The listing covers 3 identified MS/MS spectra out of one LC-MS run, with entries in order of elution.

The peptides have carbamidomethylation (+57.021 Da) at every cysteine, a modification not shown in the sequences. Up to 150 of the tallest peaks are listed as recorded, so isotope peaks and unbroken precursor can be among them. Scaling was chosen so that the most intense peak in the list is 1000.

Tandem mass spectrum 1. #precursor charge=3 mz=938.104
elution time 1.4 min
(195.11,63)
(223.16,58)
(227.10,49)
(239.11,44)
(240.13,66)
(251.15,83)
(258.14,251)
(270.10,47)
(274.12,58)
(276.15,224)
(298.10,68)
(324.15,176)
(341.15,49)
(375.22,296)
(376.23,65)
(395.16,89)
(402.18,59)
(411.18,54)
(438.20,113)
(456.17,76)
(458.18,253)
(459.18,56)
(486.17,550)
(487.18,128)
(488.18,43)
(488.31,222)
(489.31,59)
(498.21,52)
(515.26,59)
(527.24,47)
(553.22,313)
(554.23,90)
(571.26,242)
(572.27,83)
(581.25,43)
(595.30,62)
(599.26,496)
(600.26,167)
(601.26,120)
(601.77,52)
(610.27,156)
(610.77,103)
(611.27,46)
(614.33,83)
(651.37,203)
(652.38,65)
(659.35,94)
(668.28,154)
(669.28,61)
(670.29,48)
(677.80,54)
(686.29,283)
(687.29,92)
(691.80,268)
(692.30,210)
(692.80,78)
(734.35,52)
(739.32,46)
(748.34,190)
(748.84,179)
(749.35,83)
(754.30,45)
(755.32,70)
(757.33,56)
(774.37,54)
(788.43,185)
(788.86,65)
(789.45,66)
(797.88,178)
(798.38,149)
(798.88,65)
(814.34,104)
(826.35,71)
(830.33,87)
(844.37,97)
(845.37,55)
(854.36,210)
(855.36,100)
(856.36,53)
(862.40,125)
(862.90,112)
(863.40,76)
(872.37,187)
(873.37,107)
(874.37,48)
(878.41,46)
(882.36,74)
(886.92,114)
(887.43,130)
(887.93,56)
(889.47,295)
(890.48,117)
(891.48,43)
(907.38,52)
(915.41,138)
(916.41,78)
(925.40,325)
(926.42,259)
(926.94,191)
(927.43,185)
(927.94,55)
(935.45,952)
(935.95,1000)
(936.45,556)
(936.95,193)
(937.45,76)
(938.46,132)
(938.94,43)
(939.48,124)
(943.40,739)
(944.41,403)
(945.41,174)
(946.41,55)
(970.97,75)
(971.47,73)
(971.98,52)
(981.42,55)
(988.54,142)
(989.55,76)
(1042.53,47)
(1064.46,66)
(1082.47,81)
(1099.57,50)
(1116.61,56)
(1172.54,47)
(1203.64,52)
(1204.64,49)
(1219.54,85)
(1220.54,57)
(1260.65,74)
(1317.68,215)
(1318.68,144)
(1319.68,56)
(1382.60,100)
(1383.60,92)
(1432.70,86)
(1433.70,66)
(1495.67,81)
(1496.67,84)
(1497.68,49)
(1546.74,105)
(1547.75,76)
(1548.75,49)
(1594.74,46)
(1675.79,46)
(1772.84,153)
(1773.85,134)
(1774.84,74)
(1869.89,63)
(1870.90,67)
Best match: TSCHISWAPPENDGGSQVTHYIVEK - 99%
PTMs: only the fixed ones; Bonds covered: 19 of 24
What each peak is: 276.15: y2, 375.22: y3, 488.31: y4, 651.37: y5, 788.43: y6, 889.47: y7, 988.54: y8, 1203.64: y10, 1260.65: y11, 1317.68: y12, 659.35: y12^2, 1432.70: y13, 1546.74: y14, 1675.79: y15, 1772.84: y16, 886.92: y16^2, 1869.89: y17, 935.45: y17^2, 970.97: y18^2, 486.17: b4, 599.26: b5, 686.29: b6, 872.37: b7, 943.40: b8, 1219.54: b22^2, 258.14: y2-18, 1099.57: y9-17, 878.41: y16-17^2, 926.94: y17-17^2, 581.25: b5-18, 668.28: b6-18, 854.36: b7-18, 925.40: b8-18, 739.32: b13-18^2, 458.18: a4, 571.26: a5, 844.37: a7, 915.41: a8, 195.11: internal PP, 223.16: internal HI-28, 227.10: internal PE, 239.11: internal TH, 251.15: internal HI, 270.10: internal CH-28, 274.12: internal SW, 298.10: internal CH, 324.15: internal PPE, 341.15: internal PEN, 376.23: internal YIV, 402.18: internal THY, 411.18: internal CHI, 438.20: internal PPEN, 498.21: internal SCHI, 515.26: internal THYI, 553.22: internal PPEND, 459.18: a4 M+1, 487.18: b4 M+1, 488.18: b4 M+2, 489.31: y4 M+1, 554.23: internal PPEND M+1, 572.27: a5 M+1, 600.26: b5 M+1, 601.26: b5 M+2, 652.38: y5 M+1, 669.28: b6-18 M+1, 670.29: b6-18 M+2, 687.29: b6 M+1, 845.37: a7 M+1, 855.36: b7-18 M+1, 856.36: b7-18 M+2, 873.37: b7 M+1, 874.37: b7 M+2, 887.43: y16^2 M+1, 887.93: y16^2 M+2, 890.48: y7 M+1, 891.48: y7 M+2, 916.41: a8 M+1, 935.95: y17^2 M+1, 936.45: y17^2 M+2, 936.95: y17^2 M+3, 944.41: b8 M+1, 945.41: b8 M+2, 946.41: b8 M+3, 971.47: y18^2 M+1, 971.98: y18^2 M+2, 989.55: y8 M+1, 1204.64: y10 M+1, 1318.68: y12 M+1, 1319.68: y12 M+2, 1433.70: y13 M+1, 1547.75: y14 M+1, 1548.75: y14 M+2, 1773.85: y16 M+1, 1774.84: y16 M+2, 1870.90: y17 M+1

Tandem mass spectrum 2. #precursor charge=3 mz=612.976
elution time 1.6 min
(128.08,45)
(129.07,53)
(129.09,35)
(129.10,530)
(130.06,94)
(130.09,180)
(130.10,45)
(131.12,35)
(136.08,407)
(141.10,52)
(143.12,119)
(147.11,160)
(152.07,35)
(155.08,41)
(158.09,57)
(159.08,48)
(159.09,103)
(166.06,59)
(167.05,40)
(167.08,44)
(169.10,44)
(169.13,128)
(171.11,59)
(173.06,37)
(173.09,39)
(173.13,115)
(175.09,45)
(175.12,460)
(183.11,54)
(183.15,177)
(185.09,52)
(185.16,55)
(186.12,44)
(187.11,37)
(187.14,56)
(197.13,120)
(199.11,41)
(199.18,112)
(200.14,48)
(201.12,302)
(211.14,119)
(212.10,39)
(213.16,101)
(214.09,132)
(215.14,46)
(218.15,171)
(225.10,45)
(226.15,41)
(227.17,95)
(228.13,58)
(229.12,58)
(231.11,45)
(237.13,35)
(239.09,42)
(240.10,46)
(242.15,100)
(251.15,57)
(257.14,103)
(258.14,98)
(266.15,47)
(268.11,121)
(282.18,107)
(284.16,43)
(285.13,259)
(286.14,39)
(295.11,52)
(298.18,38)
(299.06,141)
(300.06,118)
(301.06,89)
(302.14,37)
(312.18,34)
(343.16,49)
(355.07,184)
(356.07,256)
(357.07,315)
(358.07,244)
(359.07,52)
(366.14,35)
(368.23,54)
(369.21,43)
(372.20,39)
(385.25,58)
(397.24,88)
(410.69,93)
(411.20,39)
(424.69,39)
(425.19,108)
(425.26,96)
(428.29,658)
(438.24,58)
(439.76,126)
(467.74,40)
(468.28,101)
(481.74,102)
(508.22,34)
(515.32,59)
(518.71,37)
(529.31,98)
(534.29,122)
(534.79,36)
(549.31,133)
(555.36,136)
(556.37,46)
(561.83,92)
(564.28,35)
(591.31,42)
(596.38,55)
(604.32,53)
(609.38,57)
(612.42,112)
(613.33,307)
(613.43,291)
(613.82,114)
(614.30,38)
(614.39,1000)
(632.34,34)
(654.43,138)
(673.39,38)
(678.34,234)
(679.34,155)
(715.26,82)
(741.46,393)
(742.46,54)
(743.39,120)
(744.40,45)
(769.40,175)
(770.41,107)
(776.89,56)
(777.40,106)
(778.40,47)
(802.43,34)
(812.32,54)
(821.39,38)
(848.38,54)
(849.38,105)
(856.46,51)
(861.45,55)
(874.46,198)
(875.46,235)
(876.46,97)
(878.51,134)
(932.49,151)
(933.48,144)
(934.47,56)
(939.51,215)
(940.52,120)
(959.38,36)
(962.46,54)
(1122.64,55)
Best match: FHGDEEPFHSVGLPIR - 99%
PTMs: none; Bonds covered: 9 of 15
What each peak is: 175.12: y1, 385.25: y3, 555.36: y5, 654.43: y6, 741.46: y7, 878.51: y8, 439.76: y8^2, 1122.64: y10, 561.83: y10^2, 776.89: y14^2, 285.13: b2, 715.26: b6, 812.32: b7, 959.38: b8, 158.09: y1-17, 368.23: y3-17, 257.14: a2, 286.14: b2 M+1, 556.37: y5 M+1, 742.46: y7 M+1

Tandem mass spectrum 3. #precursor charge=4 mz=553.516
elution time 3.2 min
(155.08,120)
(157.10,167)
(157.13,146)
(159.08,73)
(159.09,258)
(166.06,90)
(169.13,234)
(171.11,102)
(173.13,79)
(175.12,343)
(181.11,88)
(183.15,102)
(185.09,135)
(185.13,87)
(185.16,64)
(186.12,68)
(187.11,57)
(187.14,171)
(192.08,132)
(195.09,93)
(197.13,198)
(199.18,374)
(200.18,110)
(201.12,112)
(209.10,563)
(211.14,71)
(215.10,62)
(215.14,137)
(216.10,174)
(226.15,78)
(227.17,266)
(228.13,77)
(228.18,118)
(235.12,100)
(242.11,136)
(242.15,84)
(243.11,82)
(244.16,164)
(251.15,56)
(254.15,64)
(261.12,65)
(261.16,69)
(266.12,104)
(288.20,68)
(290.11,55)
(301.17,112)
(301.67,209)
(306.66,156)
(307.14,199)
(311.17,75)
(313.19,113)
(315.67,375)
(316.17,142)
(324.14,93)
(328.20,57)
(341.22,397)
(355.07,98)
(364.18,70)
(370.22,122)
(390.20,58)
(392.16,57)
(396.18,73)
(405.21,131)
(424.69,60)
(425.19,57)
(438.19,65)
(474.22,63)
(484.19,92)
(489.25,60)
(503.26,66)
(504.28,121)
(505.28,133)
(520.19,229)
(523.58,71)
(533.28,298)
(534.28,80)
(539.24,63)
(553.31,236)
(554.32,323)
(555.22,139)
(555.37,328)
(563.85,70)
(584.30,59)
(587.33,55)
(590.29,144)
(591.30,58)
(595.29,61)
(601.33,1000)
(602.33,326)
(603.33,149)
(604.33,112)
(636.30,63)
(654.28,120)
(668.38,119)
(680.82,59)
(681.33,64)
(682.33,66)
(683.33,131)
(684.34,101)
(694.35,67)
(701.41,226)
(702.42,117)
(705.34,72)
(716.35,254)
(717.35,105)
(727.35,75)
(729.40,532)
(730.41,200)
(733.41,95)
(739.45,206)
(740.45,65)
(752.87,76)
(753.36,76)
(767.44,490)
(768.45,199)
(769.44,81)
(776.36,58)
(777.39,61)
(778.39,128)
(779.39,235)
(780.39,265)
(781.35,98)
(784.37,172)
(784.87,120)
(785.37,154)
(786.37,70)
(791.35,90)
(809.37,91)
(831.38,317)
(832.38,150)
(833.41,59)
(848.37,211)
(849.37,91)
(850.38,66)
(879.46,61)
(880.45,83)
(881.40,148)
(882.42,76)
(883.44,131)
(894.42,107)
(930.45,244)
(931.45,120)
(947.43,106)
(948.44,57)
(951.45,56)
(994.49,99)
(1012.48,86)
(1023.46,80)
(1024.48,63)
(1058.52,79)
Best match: AGLTNWHAGNIEVGHSM(+15.99)ICK - 90%
PTMs: oxidation on M17; Bonds covered: 10 of 19
What each peak is: 307.14: y2, 654.28: y5, 791.35: y6, 396.18: y6^2, 848.37: y7, 424.69: y7^2, 947.43: y8, 474.22: y8^2, 595.29: y10^2, 680.82: y12^2, 716.35: y13^2, 523.58: y14^3, 242.15: b3, 780.39: b7, 682.33: b13^2, 779.39: b15^2, 290.11: y2-17, 503.26: y4-64, 590.29: y5-64, 727.35: y6-64, 364.18: y6-64^2, 784.37: y7-64, 883.44: y8-64, 1012.48: y9-64, 684.34: y13-64^2, 776.36: y14-17^2, 833.41: b8-18, 159.09: imm. W, 425.19: y7^2 M+1, 591.30: y5-64 M+1, 785.37: y7-64 M+1, 786.37: y7-64 M+2, 849.37: y7 M+1, 850.38: y7 M+2, 948.44: y8 M+1

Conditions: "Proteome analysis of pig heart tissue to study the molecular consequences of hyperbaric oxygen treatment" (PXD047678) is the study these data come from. Taxonomy: Sus scrofa domesticus. Experimental condition: material: heart tissue (left ventricle); treatment: control (normobaric ventilation); extract: Triton X-100 soluble supernatant. Digestion of the proteins employed trypsin. MS2 spectra: HCD, acquired on Q Exactive.